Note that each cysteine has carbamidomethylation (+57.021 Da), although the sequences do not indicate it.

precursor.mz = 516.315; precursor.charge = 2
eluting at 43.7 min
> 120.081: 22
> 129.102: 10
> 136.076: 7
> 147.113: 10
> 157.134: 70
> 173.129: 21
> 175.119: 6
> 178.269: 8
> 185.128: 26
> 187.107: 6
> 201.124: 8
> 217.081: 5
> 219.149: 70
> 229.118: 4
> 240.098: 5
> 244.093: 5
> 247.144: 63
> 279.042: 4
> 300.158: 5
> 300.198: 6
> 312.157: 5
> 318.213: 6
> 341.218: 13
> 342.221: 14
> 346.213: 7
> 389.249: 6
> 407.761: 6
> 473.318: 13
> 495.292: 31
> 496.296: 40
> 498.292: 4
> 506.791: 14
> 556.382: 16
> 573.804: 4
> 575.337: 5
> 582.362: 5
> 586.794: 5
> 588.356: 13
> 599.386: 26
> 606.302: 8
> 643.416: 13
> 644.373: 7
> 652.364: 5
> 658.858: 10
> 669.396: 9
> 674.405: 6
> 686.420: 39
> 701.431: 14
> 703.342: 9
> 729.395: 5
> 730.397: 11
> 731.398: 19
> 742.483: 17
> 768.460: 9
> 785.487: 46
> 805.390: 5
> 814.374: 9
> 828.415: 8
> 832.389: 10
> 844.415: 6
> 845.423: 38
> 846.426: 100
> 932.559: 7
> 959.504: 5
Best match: VFVSPLAK[Carbamyl]K - 90%
Modified residues: carbamylation on K8; Calculated mass: 1030.6175 Da; Share of listed intensity explained: 34%; Cleavages seen: 7 of 8; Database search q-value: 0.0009; Protein: Dihydrolipoyllysine-residue acetyltransferase component of pyruvate dehydrogenase complex, mitochondrial (Dlat, Q8BMF4); Organism: Mus musculus; Precursor neutral mass: 1030.615 Da; Residues the ladder does not order: P5-L6
Labelled peaks: imm F at 120.081; y1-H2O+ at 129.102; y1+ at 147.113; a2+ at 219.149; b2+ at 247.144; y5++ at 300.198; y2+ at 318.213; b3+ at 346.213; y3+ at 389.249; y5-NH3+ at 582.362; y5+ at 599.386; y6-NH3+ at 669.396; y6+ at 686.420; y7-NH3+ at 768.460; y7+ at 785.487; y8+ at 932.559

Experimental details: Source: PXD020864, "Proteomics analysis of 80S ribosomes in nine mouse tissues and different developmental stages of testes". Material from Mus musculus was analysed. The digest was prepared with trypsin. The fragmentation method was HCD, and the measurements were made on Orbitrap Fusion Lumos.